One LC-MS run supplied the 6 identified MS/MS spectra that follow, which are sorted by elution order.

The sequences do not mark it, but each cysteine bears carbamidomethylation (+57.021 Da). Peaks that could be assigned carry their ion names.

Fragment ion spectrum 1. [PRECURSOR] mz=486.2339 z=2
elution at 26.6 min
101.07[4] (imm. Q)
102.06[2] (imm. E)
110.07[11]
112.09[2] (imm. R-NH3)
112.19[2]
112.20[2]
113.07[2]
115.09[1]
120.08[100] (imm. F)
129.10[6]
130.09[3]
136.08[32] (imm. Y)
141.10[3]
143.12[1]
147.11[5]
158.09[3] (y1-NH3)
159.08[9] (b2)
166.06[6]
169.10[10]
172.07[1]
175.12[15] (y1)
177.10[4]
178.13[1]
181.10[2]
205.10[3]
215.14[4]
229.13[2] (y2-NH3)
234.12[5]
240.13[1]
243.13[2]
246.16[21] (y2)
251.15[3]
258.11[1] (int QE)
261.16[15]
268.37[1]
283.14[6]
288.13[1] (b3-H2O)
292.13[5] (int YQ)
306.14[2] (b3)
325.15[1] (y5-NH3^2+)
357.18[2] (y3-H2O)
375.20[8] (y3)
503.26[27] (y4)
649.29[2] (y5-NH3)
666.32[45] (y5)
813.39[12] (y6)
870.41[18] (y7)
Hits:
  TGFYQEAR - 0.99
Modifications: none | Precursor mass error: +2.5 ppm | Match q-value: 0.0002 | Residues the ladder does not order: none

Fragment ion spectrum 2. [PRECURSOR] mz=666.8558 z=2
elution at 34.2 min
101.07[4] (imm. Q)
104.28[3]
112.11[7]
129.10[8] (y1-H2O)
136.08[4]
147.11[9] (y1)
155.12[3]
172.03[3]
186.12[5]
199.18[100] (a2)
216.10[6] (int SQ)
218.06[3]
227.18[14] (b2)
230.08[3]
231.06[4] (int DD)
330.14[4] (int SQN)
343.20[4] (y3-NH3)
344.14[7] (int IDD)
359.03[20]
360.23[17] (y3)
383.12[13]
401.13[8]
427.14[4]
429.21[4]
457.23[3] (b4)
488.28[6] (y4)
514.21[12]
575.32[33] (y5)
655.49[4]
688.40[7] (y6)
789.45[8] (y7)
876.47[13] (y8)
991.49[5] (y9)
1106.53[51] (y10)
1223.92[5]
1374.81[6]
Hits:
  IIDDSTLSQNVK - 0.99
Modifications: none | Precursor mass error: +2.8 ppm | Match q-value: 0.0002 | Residues the ladder does not order: N10-V11

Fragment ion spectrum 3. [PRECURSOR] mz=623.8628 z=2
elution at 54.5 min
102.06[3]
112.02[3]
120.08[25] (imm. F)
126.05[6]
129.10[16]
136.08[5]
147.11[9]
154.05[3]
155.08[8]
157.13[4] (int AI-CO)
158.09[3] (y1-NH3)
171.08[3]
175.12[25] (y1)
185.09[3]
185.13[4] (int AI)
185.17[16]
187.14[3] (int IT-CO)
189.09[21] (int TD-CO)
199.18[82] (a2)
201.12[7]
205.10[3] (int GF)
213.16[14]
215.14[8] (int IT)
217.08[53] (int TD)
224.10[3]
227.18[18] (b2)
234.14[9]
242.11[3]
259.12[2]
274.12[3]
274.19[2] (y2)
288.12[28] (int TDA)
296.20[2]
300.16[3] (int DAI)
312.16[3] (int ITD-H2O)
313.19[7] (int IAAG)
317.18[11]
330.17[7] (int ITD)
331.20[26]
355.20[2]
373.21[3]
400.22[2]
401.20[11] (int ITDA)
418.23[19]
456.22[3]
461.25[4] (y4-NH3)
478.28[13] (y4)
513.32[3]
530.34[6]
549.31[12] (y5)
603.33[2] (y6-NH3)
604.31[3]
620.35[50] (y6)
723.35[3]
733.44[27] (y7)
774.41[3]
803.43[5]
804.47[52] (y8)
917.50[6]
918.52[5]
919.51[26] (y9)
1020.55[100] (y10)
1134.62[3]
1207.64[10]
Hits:
  IITDAIAAGFVR - 0.99
Modifications: none | Precursor mass error: +2.3 ppm | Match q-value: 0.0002 | Residues the ladder does not order: G9-F10

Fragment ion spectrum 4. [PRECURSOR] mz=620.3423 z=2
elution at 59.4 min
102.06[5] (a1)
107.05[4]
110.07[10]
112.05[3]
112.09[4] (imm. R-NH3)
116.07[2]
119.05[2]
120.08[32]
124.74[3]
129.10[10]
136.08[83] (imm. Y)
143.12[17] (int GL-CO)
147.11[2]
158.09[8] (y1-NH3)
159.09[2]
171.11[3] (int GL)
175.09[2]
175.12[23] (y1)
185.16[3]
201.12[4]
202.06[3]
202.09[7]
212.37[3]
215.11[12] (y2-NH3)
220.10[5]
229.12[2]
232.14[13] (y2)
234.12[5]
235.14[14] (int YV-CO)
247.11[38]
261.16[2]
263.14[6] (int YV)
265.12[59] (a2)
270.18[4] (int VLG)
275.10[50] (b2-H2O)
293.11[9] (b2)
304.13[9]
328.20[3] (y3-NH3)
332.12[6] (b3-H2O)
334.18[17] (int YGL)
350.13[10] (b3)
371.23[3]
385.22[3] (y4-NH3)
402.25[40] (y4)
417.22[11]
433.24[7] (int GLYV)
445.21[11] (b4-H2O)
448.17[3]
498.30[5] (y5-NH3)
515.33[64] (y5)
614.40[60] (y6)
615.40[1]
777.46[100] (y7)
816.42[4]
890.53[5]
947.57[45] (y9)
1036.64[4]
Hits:
  EYGLYVLGIGR - 0.99
Modifications: none | Precursor mass error: +3.3 ppm | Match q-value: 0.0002 | Residues the ladder does not order: E1-Y2, G8-I9

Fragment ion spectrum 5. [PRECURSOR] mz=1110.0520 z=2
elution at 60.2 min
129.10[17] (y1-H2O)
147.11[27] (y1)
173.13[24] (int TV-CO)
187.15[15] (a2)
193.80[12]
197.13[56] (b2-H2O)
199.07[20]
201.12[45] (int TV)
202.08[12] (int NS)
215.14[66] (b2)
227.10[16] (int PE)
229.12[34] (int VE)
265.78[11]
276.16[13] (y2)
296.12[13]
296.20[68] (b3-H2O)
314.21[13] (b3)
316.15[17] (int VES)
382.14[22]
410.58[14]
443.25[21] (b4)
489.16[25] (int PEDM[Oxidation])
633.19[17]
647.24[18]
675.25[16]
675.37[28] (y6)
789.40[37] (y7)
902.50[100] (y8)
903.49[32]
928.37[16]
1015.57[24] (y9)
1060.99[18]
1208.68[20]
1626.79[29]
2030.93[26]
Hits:
  LTVESPEDM[Oxidation]WILNSAQLEK - 0.99
Modifications: oxidation on M9 | Precursor mass error: +3.0 ppm | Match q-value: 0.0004 | Residues the ladder does not order: L1-T2, S5-W10, S14-L17

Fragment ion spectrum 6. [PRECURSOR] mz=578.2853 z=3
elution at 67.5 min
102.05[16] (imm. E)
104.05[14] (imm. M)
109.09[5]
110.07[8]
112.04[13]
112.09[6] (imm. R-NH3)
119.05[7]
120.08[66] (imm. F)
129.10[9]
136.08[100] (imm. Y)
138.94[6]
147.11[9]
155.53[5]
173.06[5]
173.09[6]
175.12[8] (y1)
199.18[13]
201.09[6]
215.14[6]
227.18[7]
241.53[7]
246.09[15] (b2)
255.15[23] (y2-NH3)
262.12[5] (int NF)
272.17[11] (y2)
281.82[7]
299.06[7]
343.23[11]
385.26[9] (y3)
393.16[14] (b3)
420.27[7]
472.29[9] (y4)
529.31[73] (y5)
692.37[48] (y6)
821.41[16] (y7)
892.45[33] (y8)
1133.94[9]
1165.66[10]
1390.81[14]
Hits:
  MNFFSTIAEYGSLPR - 0.99
Modifications: none | Precursor mass error: +2.9 ppm | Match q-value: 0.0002 | Residues the ladder does not order: M1-N2, F4-I7

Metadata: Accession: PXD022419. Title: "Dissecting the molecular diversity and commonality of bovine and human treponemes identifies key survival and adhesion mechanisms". Sample details: organism: Treponema pedis; material: cell pellet. The protease used was trypsin. Spectra were acquired on Q Exactive.